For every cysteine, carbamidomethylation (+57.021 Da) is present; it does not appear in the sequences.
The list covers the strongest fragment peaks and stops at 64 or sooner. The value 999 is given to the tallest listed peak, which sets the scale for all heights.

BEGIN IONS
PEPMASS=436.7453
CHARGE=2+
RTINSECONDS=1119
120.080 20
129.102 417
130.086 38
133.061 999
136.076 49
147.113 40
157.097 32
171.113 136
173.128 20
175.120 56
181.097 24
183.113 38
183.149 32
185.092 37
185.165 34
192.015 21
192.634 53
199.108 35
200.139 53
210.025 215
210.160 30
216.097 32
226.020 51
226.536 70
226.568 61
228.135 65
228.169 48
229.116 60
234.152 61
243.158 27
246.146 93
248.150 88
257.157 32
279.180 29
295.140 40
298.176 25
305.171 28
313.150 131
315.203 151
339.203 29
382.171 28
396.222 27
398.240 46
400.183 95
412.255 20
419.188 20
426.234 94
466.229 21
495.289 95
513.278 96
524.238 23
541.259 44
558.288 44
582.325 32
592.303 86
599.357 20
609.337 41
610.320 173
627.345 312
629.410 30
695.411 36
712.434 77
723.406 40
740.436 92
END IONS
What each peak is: 133.061 (y1); 157.097 (int(SP-CO)); 171.113 (int(PT-CO)); 181.097 (int(PT-H2O)); 185.092 (int(SP)); 199.108 (int(PT)); 210.160 (b2-H2O); 216.097 (int(TN)); 228.135 (y2-H2O); 228.169 (b2); 229.116 (y2-NH3); 246.146 (y2); 248.150 (b5-H2O^2); 257.157 (b5^2); 295.140 (int(PTN-H2O)); 298.176 (b3-NH3); 305.171 (b6-H2O^2); 313.150 (int(PTN)); 315.203 (b3); 400.183 (int(SPTN)); 412.255 (b4); 426.234 (int(PTNL)); 495.289 (b5-H2O); 541.259 (y5-NH3); 558.288 (y5); 609.337 (b6-H2O); 610.320 (b6-NH3); 627.345 (b6); 712.434 (a7); 723.406 (b7-NH3); 740.436 (b7)
Peptide matches:
1. KVSPTNLN - 0.99
Modified residues: none | Molecular formula: C37H65N11O13 | Error: -0.3 ppm | Intensity explained: 63% | Backbone bonds with an ion: 6 of 7 | Taxon: Fervidobacterium changbaicum | Peptide ends: one end was not made by the enzyme | Order not fixed by the main ion series: K1-V2

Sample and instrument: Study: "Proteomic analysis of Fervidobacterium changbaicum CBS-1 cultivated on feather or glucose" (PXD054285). The sample analysed here came from Fervidobacterium changbaicum. Comparative shotgun proteomics of the thermophilic bacterium Fervidobacterium changbaicum CBS-1 grown anaerobically on chicken feather or glucose as sole carbon source. Cellular proteome and exoproteome were analysed to find enzymes involved in feather keratin degradation. Sample conditions: strain: CBS-1; genome: CP026721. Proteolytic enzyme: trypsin. Note that the instrument was Orbitrap Exploris 480.